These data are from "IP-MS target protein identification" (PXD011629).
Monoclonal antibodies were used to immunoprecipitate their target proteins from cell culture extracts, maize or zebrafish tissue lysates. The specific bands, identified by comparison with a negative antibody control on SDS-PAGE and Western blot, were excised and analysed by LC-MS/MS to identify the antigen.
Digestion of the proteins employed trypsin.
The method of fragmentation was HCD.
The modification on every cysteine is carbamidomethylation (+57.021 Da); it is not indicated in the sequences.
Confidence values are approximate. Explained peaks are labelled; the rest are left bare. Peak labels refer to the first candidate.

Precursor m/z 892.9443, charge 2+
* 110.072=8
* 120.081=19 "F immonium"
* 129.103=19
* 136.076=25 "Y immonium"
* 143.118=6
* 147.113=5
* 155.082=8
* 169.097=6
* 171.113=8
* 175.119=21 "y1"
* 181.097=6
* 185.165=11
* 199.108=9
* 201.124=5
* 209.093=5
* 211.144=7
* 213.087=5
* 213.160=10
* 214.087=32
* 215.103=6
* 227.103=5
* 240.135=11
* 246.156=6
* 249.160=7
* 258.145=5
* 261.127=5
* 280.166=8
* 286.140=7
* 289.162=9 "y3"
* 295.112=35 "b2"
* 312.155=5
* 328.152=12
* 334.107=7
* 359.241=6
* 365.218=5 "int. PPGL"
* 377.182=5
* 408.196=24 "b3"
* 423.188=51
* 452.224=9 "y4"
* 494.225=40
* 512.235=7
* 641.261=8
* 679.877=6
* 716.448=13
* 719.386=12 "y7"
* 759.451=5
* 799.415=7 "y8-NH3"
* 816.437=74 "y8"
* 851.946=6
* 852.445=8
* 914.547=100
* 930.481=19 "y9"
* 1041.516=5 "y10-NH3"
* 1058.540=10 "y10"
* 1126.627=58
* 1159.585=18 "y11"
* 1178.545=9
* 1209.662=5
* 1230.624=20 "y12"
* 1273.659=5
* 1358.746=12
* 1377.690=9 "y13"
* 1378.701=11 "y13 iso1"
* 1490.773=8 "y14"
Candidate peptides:
* FM[Oxidation]LFATQNPPGLYGGR [secure, 99%]
Modified residues: oxidation on M2 | Theoretical neutral mass: 1783.8716 Da | Precursor error: +1.4 ppm | Matched intensity: 37% | Cleavages seen: 11 of 15 | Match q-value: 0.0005 | Neutral mass: 1783.874 Da